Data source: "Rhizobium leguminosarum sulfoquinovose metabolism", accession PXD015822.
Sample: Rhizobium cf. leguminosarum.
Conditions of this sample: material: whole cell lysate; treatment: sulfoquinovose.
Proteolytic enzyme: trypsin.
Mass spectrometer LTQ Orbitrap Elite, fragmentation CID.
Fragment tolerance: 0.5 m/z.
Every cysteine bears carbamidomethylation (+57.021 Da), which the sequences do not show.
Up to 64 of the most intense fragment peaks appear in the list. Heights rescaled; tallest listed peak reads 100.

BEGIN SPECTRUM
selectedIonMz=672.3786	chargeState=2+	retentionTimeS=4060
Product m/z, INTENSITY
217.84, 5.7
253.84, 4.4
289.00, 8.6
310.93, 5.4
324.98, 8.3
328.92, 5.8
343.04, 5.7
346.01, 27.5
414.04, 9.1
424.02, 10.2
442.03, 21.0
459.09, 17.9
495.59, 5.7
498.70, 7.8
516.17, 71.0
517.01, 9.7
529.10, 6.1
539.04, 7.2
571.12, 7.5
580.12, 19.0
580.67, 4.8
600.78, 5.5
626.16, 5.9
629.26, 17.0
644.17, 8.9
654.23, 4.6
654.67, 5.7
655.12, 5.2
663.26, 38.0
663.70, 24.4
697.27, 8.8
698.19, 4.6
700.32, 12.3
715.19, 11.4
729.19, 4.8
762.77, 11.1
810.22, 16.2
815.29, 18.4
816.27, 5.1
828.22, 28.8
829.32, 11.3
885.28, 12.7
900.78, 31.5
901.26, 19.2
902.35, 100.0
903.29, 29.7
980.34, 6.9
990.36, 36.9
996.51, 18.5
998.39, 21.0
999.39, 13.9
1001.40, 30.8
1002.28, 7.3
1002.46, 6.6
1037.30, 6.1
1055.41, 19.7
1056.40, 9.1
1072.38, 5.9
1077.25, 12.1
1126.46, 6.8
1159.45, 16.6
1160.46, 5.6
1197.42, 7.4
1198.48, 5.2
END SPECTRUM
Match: ALSAVSDALGLGAAK, probability 98%
Calculated monoisotopic mass: 1342.7456 Da
Precursor error: -2.2 ppm
Share of listed intensity explained: 74%
Precursor neutral mass: 1342.743 Da
Order not fixed by the main ion series: A1-L2
What each peak is:
| m/z | ion |
|---|---|
| 289.00 | y3 |
| 346.01 | y4 |
| 459.09 | y5 |
| 516.17 | y6 |
| 629.26 | y7 |
| 700.32 | y8 |
| 815.29 | y9 |
| 902.35 | y10 |
| 1001.40 | y11 |
| 1072.38 | y12 |
| 1159.45 | y13 |
| 580.12 | y13 2+ |
| 343.04 | b4 |
| 442.03 | b5 |
| 529.10 | b6 |
| 644.17 | b7 |
| 715.19 | b8 |
| 828.22 | b9 |
| 885.28 | b10 |
| 998.39 | b11 |
| 1055.41 | b12 |
| 1126.46 | b13 |
| 1197.42 | b14 |
| 571.12 | y13-H2O 2+ |
| 324.98 | b4-H2O |
| 424.02 | b5-H2O |
| 626.16 | b7-H2O |
| 697.27 | b8-H2O |
| 810.22 | b9-H2O |
| 980.34 | b11-H2O |
| 414.04 | a5 |
| 663.26 | precursor-H2O 2+ |
| 517.01 | y6 13C |
| 816.27 | y9 13C |
| 829.32 | b9 13C |
| 903.29 | y10 13C |
| 999.39 | b11 13C |
| 1002.28 | y11 13C |
| 1056.40 | b12 13C |
| 1160.46 | y13 13C |
| 1198.48 | b14 13C |